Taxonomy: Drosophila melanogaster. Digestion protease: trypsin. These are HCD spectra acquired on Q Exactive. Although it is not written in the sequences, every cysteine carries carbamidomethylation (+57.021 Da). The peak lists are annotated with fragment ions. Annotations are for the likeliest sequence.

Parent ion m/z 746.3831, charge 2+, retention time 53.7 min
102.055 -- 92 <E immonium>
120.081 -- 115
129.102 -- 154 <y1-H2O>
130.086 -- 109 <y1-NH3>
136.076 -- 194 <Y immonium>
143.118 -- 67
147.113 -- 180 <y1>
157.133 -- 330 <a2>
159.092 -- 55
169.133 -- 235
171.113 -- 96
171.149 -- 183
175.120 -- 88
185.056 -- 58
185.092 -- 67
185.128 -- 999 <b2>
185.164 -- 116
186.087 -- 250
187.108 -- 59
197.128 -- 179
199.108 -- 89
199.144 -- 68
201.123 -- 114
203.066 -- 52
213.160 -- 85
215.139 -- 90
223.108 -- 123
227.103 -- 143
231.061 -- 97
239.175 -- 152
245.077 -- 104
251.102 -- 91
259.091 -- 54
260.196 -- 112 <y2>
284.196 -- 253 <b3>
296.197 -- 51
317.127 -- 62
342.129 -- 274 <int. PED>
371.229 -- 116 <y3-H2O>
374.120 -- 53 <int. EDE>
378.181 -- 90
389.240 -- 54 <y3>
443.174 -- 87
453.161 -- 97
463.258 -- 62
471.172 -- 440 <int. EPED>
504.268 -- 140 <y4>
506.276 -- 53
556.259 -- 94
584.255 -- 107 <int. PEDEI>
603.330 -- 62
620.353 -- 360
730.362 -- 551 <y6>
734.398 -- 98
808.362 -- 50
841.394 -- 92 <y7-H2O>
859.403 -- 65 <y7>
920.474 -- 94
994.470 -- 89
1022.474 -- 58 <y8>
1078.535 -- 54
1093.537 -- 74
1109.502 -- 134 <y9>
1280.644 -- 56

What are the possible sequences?
IAVVSYEPEDEIK
Match confidence: 0.99